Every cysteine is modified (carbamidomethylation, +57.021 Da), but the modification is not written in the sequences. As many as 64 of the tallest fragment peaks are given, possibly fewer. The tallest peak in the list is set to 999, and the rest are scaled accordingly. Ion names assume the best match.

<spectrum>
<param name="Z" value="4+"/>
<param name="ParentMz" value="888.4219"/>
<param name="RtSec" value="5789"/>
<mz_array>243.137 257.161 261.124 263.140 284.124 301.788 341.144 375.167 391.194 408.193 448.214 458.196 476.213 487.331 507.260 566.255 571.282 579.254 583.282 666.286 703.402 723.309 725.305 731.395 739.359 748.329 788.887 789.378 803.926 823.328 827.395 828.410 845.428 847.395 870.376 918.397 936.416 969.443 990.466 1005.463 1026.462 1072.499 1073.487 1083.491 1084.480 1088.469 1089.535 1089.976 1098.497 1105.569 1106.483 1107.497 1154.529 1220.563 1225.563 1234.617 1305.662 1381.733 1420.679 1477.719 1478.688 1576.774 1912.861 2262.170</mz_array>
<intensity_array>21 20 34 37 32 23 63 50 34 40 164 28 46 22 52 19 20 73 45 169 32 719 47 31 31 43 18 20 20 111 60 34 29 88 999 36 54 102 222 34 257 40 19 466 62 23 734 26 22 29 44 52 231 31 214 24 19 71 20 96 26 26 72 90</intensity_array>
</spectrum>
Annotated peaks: internal PY at 261.12; internal YV at 263.14; internal PDQ at 341.14; internal PYN at 375.17; y3 at 391.19; internal PFY at 408.19; y4 at 448.21; internal PYNT at 476.21; internal PFYV at 507.26; b5-NH3 at 566.26; y5 at 579.25; b5 at 583.28; y6 at 666.29; y7 at 723.31; internal PDQPFY at 748.33; b7 at 827.40; y8 at 870.38; y9 at 969.44; b8 at 990.47; y10 at 1026.46; b9-NH3 at 1072.50; y11 at 1083.49; b9 at 1089.54; b19-NH3++ at 1098.50; y12 at 1154.53; y13 at 1225.56
Shortlist: {"NKPDQPFYVPYNTMTDLSTLAAGGVFGSMGSER": "90%"}
Modified residues: none
Chemical formula: C156H236N40O51S2
Theoretical neutral mass: 3549.6545 Da
Precursor error: +1.1 ppm
Share of listed intensity explained: 77%
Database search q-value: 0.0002
Protein match: Carboxypeptidase (SMACR_06613, A0A8S8ZLP6)
Protein positions: 461-493
Neutral mass: 3549.658 Da
Residues whose order the peaks leave open: N1-Q5, P6-F7, P10-L20, S31-R33

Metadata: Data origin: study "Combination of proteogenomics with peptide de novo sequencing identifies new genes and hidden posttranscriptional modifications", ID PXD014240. The material is from Sordaria macrospora. Sample details: strain: R19027 (wild type); genotype: wild type; genome: PRJNA391581; material: mycelium; time: 7 days; medium: BMM liquid medium; method: trypsin digestion, pH 8. Digestion protease: trypsin.